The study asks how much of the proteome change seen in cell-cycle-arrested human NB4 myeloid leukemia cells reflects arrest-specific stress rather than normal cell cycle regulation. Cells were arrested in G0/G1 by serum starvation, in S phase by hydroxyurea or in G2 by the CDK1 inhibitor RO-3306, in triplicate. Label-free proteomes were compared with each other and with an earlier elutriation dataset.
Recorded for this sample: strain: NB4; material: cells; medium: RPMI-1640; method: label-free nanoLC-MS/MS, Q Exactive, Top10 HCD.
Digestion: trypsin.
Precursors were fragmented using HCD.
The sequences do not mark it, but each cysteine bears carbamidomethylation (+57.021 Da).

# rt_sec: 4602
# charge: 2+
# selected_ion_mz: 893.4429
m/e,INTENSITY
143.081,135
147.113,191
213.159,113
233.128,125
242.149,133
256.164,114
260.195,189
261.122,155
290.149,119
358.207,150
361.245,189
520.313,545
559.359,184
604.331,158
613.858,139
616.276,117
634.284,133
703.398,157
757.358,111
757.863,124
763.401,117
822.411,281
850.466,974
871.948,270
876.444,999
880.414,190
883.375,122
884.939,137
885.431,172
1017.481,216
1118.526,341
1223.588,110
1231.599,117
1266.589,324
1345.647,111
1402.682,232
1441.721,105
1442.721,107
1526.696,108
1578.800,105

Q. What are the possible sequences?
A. (+43.01)-VLQGNITHCAEPYIK, 90%

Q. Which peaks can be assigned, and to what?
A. 143.081 = b1; 147.113 = y1; 256.164 = b2; 260.195 = y2; 520.313 = y4; 757.358 = y13-NH3++; 757.863 = y13-NH3++ 13C; 822.411 = y14++; 880.414 = y7; 884.939 = precursor-NH3++; 1017.481 = y8; 1118.526 = y9; 1231.599 = y10; 1266.589 = b11; 1345.647 = y11; 1402.682 = y12; 1526.696 = b13